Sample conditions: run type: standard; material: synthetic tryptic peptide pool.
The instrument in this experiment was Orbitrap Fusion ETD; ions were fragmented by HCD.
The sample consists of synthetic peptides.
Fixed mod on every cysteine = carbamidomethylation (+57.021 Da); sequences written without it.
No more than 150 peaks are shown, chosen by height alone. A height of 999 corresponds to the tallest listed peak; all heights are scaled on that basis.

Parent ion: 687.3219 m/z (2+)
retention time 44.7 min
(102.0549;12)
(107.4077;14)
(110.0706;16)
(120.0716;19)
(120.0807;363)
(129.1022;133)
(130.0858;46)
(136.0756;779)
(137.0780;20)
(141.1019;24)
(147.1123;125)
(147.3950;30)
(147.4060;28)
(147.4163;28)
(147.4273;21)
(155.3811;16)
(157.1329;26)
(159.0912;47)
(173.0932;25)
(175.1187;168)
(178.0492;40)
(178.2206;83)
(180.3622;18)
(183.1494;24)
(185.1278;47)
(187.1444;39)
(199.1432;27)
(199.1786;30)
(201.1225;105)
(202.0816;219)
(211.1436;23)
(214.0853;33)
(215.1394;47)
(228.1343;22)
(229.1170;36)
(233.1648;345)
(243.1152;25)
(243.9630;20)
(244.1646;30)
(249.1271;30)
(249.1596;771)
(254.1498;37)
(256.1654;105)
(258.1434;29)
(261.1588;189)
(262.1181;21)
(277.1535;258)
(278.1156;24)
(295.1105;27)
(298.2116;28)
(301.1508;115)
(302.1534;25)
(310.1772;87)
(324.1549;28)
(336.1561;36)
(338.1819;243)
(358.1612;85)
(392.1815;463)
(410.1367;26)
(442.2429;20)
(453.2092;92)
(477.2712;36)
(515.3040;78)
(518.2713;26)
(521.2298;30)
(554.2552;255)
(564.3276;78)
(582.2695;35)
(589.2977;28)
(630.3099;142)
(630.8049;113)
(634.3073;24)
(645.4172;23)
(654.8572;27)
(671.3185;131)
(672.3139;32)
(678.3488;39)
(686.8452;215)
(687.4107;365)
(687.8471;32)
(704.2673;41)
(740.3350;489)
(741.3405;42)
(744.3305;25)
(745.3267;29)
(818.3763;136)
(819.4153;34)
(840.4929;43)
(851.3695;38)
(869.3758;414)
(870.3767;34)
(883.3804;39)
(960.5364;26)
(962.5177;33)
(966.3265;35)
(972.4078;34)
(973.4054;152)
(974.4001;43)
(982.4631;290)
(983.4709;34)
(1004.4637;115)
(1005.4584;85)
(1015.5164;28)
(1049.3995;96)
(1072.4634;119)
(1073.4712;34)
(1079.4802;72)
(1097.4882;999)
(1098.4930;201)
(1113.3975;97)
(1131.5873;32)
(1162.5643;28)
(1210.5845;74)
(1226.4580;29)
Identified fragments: 102.0549: imm. E, 136.0756: imm. Y, 137.0780: imm. Y isotope, 159.0912: imm. W, 175.1187: y1, 201.1225: internal LD-CO, 229.1170: internal LD, 249.1596: a2, 277.1535: b2, 338.1819: y2, 358.1612: internal DLE, 392.1815: b3, 453.2092: y3, 554.2552: y4, 634.3073: b5, 740.3350: y5, 741.3405: y5 isotope, 851.3695: y6-H2O, 869.3758: y6, 870.3767: y6 isotope, 982.4631: y7, 983.4709: y7 isotope, 1079.4802: y8-H2O, 1097.4882: y8, 1098.4930: y8 isotope
Best candidate: YLDLEWTDYR, probability 99%
Calculated monoisotopic mass: 1372.6299 Da; Explained intensity: 51%; Cleavages seen: 8 of 9; Neutral mass: 1372.629 Da; Peptide ends: one end was not made by the enzyme; Order taken from the database: Y1-L2